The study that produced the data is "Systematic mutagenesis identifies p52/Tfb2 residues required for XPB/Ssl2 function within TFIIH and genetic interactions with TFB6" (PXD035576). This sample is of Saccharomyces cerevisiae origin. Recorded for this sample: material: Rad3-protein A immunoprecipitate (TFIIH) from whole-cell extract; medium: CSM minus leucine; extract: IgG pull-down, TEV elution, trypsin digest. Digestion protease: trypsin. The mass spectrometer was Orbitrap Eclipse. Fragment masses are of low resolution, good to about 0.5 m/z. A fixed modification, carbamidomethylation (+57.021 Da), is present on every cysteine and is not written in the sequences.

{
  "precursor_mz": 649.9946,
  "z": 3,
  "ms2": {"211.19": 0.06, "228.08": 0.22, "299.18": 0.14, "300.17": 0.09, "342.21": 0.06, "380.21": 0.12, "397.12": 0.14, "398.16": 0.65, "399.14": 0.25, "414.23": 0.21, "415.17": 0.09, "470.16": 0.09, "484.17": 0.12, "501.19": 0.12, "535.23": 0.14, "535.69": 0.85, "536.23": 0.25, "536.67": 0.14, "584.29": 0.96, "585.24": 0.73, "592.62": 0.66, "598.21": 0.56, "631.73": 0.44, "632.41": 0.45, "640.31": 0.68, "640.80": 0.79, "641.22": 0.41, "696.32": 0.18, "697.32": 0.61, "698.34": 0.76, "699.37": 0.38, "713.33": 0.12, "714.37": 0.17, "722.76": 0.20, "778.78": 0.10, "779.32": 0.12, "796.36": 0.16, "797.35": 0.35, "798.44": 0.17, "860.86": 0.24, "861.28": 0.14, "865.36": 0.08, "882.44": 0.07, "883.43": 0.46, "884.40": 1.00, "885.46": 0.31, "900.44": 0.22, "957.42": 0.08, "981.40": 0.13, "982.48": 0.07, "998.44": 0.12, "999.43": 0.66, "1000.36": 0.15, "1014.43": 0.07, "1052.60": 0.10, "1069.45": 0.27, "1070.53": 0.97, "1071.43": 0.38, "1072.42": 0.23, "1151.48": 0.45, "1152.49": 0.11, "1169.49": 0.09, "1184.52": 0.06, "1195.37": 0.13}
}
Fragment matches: 397.12 -> y7 2+, 484.17 -> b10 2+, 535.23 -> b11 2+, 696.32 -> y6, 713.33 -> y14 2+, 779.32 -> b8-NH3, 796.36 -> b8, 882.44 -> a9, 883.43 -> y17 2+, 981.40 -> y9, 982.48 -> y9 13C
Proposed sequence: [Gln->pyro-Glu]-QAVQLAMANGTSPGVHVRE
Confidence in the match: 0.90
Formula: C82H134N26O27S; Calculated mass: 1946.9632 Da; Mass error: -0.7 ppm; Bond coverage: 7 of 18; Protein match: Increased recombination centers protein 15 (IRC15, Q02733); Protein positions: 481-499; Protein's organism: Saccharomyces cerevisiae; Observed mass: 1946.962 Da; Stretches of unproven order: Q1-A2, V3-L5, A6-A8, N9-G10, G14-E19